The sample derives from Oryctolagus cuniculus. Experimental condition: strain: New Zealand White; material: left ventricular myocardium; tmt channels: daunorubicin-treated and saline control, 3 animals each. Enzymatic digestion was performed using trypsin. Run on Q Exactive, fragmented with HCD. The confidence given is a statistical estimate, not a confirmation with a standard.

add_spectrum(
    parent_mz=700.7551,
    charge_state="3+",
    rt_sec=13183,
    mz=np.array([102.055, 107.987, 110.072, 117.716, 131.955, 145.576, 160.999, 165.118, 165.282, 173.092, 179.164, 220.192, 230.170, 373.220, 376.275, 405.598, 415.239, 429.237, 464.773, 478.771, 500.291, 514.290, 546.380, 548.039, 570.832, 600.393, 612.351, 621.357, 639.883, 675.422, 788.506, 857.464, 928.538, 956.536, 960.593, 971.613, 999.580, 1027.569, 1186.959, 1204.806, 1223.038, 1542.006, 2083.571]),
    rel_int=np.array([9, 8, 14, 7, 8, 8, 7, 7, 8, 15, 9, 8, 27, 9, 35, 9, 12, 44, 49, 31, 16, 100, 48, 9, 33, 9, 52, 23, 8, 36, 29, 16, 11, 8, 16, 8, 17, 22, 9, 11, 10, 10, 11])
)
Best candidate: [+229.1629]-REVENVAITALEGLK[+229.1629] (almost certain)
Mods: a TMT 6/10/11-plex tag on the N-terminus and a TMT 6/10/11-plex tag on K15
Monoisotopic mass: 2099.2356 Da
Backbone bonds with an ion: 9 of 14
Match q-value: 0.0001
Taxon: Oryctolagus cuniculus
Precursor neutral mass: 2099.243 Da
Peak assignments: [(102.055, "immonium E"), (173.092, "TA internal"), (230.170, "whole tag"), (376.275, "y1"), (429.237, "b5^2+"), (478.771, "b6^2+"), (514.290, "b7^2+"), (546.380, "y3"), (570.832, "b8^2+"), (612.351, "b9-H2O^2+"), (621.357, "b9^2+"), (675.422, "y4"), (788.506, "y5"), (857.464, "b5"), (928.538, "a6"), (956.536, "b6"), (960.593, "y7"), (999.580, "a7"), (1027.569, "b7")]